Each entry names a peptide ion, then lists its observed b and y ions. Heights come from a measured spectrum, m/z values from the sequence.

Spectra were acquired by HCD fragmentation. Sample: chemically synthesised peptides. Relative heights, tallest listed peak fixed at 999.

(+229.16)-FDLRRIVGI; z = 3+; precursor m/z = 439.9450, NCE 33
132.102 20 y1
189.123 40 y2
357.243 400 y6^2
377.239 20 b1
413.785 999 y7^2
492.266 380 b2

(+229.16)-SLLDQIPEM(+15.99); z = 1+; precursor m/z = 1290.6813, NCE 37
166.053 20 y1
317.202 130 b1
392.149 50 y3
430.286 190 b2
543.370 130 b3
658.397 999 b4
786.456 729 b5
899.540 140 b6

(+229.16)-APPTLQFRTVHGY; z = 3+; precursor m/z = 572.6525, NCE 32
182.081 90 y1
239.103 200 y2
301.207 250 b1
376.162 180 y3
398.260 40 b2
440.227 20 y7^2
504.257 20 y8^2
560.799 30 y9^2
570.840 50 b8^2
596.361 180 b4
621.364 200 b9^2
659.849 20 y11^2
670.898 999 b10^2
708.375 120 y12^2
709.445 40 b5
732.379 30 y6
739.427 230 b11^2
767.938 30 b12^2
879.447 40 y7
1007.506 40 y8
1120.590 10 y9

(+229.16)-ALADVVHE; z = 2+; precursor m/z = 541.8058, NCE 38
285.119 799 y2
301.207 80 b1
384.188 50 y3
414.291 100 b2
468.279 40 b7^2
483.256 20 y4
485.328 70 b3
600.355 999 b4
699.424 709 b5
798.492 400 b6

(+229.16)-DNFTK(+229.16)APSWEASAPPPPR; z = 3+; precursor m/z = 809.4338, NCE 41
175.119 210 y1
233.642 30 y4^2
272.172 130 y2
282.169 50 y5^2
345.197 490 b1
369.224 310 y3
459.240 330 b2
466.277 460 y4
532.811 619 b5^2
563.330 999 y5
568.329 639 b6^2
606.308 240 b3
616.856 50 b7^2
634.367 170 y6
660.372 390 b8^2
707.356 190 b4
721.399 180 y7
753.411 210 b9^2
792.436 430 y8
817.933 380 b10^2
853.451 220 b11^2
896.967 250 b12^2
910.996 50 y15^2
921.479 180 y9
932.486 60 b13^2
1064.614 40 b5
1107.558 90 y10
1194.590 80 y11
1291.643 360 y12
1362.680 100 y13

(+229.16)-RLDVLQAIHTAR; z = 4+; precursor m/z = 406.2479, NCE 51
175.119 170 y1
193.639 70 b1^2
242.635 10 y4^2
246.156 50 y2
250.181 10 b2^2
307.695 999 b3^2
347.204 90 y3
357.229 50 b4^2
386.271 30 b1
413.771 30 b5^2
477.800 10 b6^2
484.263 50 y4
499.355 10 b2
597.347 190 y5
614.382 180 b3
713.451 50 b4
826.535 20 b5

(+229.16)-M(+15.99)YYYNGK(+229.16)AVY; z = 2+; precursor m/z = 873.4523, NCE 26
377.206 190 b1
540.269 80 b2
697.863 270 b7^2
703.332 130 b3
733.381 460 b8^2
766.466 150 y5
782.915 999 b9^2
880.509 190 y6
980.439 90 b5
1043.572 280 y7
1206.636 220 y8
1369.699 290 y9

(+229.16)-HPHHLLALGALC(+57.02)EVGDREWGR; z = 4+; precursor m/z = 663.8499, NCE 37
175.119 260 y1
232.140 60 y2
301.174 70 b3^2
352.185 150 y5^2
367.229 949 b1
369.703 619 b4^2
409.699 10 y6^2
418.220 200 y3
426.246 260 b5^2
464.282 100 b2
482.788 120 b6^2
487.744 110 y8^2
518.306 100 b7^2
547.262 130 y4
552.265 20 y9^2
601.341 999 b3
603.359 90 b9^2
638.877 20 b10^2
688.822 20 y11^2
695.419 20 b11^2
703.363 120 y5
724.341 40 y12^2
738.400 70 b4
752.852 170 y13^2
809.394 130 y14^2
818.390 20 y6
844.912 230 y15^2
851.484 20 b5
901.454 270 y16^2
957.996 110 y17^2
974.480 30 y8

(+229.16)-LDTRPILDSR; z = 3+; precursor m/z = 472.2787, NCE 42
175.119 160 y1
262.151 999 y2
343.254 140 b1
350.703 20 y6^2
358.219 40 b4^2
377.178 30 y3
406.745 10 b5^2
458.281 509 b2
463.287 30 b6^2
479.277 110 y8^2
490.262 80 y4
519.829 20 b7^2
559.329 50 b3
577.343 80 b8^2
603.346 60 y5
700.399 230 y6
925.567 10 b6

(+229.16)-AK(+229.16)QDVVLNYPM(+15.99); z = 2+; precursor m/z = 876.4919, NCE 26
166.053 30 y1
263.106 789 y2
426.169 150 y3
500.813 40 b5^2
540.212 30 y4
550.347 110 b6^2
606.889 140 b7^2
653.296 30 y5
658.465 20 b2
663.911 699 b8^2
745.443 999 b9^2
752.365 10 y6
786.524 10 b3
793.969 30 b10^2
901.551 90 b4
1000.619 80 b5
1099.688 160 b6
1212.772 170 b7
1326.815 240 b8
1489.878 410 b9

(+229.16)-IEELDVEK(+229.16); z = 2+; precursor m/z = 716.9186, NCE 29
343.254 434 b1
376.276 391 y1
472.297 261 b2
505.318 217 y2
601.339 348 b3
604.387 869 y3
714.424 261 b4
719.414 391 y4
829.450 999 b5
832.498 304 y5
928.519 174 b6
961.540 261 y6
1057.562 304 b7
1090.583 521 y7

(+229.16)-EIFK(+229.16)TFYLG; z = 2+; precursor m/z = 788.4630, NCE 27
189.123 10 y2
352.187 20 y3
359.213 160 b1
472.297 100 b2
488.815 120 b4^2
539.339 150 b5^2
612.873 470 b6^2
619.365 40 b3
694.405 919 b7^2
750.947 999 b8^2
957.561 40 y6
976.623 20 b4
1077.671 10 b5
1104.629 60 y7
1217.713 60 y8
1224.739 10 b6